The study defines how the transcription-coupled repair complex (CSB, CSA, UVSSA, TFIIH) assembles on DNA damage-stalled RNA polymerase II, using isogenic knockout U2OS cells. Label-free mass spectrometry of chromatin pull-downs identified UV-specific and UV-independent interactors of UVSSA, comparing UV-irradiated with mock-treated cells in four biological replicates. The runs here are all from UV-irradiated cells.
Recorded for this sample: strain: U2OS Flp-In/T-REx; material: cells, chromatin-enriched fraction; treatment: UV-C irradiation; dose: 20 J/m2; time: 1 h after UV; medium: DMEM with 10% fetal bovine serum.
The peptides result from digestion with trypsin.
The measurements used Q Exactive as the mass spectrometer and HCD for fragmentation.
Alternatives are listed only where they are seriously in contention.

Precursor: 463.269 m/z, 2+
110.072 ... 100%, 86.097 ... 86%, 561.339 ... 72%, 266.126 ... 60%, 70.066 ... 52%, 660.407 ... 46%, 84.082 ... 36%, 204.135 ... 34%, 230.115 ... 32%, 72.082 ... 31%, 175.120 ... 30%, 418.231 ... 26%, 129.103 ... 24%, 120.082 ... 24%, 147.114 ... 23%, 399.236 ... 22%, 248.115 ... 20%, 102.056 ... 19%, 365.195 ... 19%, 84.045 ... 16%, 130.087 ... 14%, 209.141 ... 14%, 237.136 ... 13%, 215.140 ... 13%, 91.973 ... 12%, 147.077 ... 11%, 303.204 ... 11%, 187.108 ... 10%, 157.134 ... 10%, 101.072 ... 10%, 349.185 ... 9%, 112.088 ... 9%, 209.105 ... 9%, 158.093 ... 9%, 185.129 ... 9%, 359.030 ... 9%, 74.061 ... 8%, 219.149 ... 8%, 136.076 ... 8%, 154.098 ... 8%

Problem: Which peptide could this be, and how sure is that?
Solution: GAHVVISSR (99%)

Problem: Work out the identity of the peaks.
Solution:
- 72.082: imm V
- 86.097: imm L/I
- 101.072: a2
- 110.072: imm H
- 112.088: imm R-NH3
- 158.093: y1-NH3
- 175.120: y1
- 209.105: internal AH
- 209.141: internal HV-CO
- 237.136: internal HV
- 248.115: b3-H2O
- 266.126: b3
- 349.185: y3
- 365.195: b4
- 399.236: y7 2+
- 561.339: y5
- 660.407: y6

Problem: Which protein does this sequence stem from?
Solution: Dehydrogenase/reductase SDR family member 2, mitochondrial (DHRS2, Q13268), residues 60 to 68.